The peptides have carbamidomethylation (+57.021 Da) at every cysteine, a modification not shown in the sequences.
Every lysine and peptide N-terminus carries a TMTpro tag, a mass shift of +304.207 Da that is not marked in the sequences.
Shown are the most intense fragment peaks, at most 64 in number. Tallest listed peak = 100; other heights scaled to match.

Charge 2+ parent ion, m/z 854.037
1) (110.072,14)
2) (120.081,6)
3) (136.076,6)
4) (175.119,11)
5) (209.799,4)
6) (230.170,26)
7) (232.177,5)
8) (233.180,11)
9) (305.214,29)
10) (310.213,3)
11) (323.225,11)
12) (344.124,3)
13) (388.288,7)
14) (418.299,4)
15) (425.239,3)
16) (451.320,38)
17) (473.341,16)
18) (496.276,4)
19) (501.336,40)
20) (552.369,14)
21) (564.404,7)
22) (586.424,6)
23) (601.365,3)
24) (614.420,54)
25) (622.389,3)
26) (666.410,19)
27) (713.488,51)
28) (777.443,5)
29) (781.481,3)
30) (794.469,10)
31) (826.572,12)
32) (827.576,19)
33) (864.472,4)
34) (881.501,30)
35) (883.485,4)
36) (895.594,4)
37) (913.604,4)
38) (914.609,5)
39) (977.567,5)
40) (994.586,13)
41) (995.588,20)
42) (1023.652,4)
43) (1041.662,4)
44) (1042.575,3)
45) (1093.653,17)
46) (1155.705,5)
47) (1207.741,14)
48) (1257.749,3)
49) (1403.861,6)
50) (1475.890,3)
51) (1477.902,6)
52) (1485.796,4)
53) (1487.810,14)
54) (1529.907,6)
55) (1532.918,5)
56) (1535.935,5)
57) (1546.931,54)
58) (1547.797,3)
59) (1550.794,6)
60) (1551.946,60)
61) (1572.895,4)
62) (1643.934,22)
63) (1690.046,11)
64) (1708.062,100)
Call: PVLVLSQNTK [0.99]
PTMs: only the fixed ones; Matched intensity: 43%; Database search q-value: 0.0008; Precursor neutral mass: 1706.059 Da; Order not fixed by the main ion series: P1-V2
Annotated peaks:
451.32 y1
552.37 y2
666.41 y3
794.47 y4
881.50 y5
994.59 y6
1093.65 y7
501.34 b2
614.42 b3
713.49 b4
826.57 b5
913.60 b6
1041.66 b7
1155.71 b8
777.44 y4-NH3
864.47 y5-NH3
977.57 y6-NH3
895.59 b6-H2O
1023.65 b7-H2O
473.34 a2
586.42 a3
305.21 tag ion

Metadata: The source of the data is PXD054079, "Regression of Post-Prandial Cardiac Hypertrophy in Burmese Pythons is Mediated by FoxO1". The sample was sourced from Python bivittatus. Recorded for this sample: material: heart ventricle tissue; mixed: pooled feeding timepoints (TMT multiplex). The protease used was trypsin. Instrument = Q Exactive HF-X. Peaks come from MaxQuant's processed lists, in which most multiply charged fragments are given as 1+.